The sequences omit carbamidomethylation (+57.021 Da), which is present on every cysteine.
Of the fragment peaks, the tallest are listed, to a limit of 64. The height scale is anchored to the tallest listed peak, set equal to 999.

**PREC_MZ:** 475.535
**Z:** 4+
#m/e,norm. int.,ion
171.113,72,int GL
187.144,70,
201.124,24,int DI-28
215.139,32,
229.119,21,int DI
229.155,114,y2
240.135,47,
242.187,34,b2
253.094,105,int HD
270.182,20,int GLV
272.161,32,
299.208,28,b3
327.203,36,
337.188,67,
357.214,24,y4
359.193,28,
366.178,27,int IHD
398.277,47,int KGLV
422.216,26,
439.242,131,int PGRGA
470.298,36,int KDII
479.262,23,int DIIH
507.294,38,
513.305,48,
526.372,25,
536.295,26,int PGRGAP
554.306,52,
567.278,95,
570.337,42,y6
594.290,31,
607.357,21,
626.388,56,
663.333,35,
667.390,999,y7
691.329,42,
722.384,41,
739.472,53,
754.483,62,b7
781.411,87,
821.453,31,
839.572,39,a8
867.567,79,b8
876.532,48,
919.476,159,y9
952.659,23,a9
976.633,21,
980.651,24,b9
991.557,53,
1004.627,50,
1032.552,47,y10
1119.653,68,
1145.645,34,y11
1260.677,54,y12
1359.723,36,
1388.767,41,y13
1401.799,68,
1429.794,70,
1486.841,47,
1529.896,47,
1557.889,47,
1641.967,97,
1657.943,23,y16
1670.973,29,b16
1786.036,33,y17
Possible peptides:
#1 IKGLVKDIIHDPGRGAPL	confident
Modified residues: none
Calculated mass: 1898.1102 Da
Matched intensity: 60%
Source protein: Large ribosomal subunit protein uL2 (rpl-8, Q9XVF7)
Precursor neutral mass: 1898.111 Da

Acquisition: The origin of the sample is Caenorhabditis elegans. The sample: strain: syp-4::ha(ie29); gfp::cosa-1(meIs8); genotype: HA-tagged SYP-4, GFP-tagged COSA-1; material: meiotic nuclei from germline; time: young adult (48 hours after L1); medium: peptone-enriched nematode growth medium with E. coli OP50; treatment: bait: anti-HA antibody (SYP-4::HA); extract: anti-HA immunoprecipitation, in-gel digestion. Peptides were generated by digestion with chymotrypsin.